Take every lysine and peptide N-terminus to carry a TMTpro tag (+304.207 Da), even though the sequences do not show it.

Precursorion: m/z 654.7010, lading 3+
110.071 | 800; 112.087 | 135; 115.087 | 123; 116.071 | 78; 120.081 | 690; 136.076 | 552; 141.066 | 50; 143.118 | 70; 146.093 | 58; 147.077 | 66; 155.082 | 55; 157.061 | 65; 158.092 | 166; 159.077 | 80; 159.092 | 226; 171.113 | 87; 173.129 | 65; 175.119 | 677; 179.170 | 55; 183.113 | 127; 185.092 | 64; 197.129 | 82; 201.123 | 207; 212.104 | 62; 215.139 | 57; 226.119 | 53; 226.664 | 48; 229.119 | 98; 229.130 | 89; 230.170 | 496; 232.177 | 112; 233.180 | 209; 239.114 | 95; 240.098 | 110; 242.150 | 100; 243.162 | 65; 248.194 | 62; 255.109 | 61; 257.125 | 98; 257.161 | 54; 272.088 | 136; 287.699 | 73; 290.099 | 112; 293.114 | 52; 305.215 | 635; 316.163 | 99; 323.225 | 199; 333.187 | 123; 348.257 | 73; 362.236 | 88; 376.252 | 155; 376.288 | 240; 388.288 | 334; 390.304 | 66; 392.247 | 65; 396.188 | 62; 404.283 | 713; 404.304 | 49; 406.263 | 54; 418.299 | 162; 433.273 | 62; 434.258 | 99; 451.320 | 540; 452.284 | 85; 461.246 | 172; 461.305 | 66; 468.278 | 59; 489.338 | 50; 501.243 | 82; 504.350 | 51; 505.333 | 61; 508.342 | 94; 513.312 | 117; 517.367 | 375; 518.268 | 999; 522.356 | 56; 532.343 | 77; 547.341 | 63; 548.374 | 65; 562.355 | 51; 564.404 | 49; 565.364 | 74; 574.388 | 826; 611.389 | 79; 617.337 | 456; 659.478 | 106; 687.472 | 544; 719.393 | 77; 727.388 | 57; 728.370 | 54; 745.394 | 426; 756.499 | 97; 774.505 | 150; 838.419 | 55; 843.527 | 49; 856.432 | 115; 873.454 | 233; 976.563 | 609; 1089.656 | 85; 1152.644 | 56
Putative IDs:
#1 VIGLSSDLQQVGGASAR, probability 99%
Molecular formula: C77[13C]7H145N23[15N]2O28 | Explained intensity: 55% | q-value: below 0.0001 | Protein: Eukaryotic translation initiation factor 3 subunit F (EIF3F, O00303) | Position in protein: 262-278 | Species: Homo sapiens | Measured neutral mass: 1961.081 Da
Peaks accounted for: 112.087 (R-NH3 immonium), 141.066 (int(AS-H2O)), 143.118 (int(IG-CO)), 158.092 (y1-NH3), 159.077 (int(AS)), 171.113 (int(IG)), 173.129 (int(LS-CO)), 175.119 (y1), 183.113 (int(LS-H2O)), 201.123 (int(LS)), 229.119 (int(DL)), 229.130 (y2-NH3), 242.150 (int(LQ)), 257.125 (int(QQ)), 272.088 (int(SSD-H2O)), 290.099 (int(SSD)), 305.215 (tag ion), 316.163 (y3-NH3), 333.187 (y3), 376.288 (a1), 404.283 (b1), 461.246 (y5), 501.243 (y6-NH3), 517.367 (b2), 518.268 (y6), 574.388 (b3), 617.337 (y7), 659.478 (a4), 687.472 (b4), 727.388 (y8-H2O), 728.370 (y8-NH3), 745.394 (y8), 756.499 (b5-H2O), 774.505 (b5), 843.527 (b6-H2O), 856.432 (y9-NH3), 873.454 (y9), 976.563 (b7), 1089.656 (b8)

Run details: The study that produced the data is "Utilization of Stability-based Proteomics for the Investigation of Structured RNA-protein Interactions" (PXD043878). Material from Homo sapiens was analysed. Digestion was done with trypsin. Instrument = Orbitrap Exploris 480; fragmentation = HCD.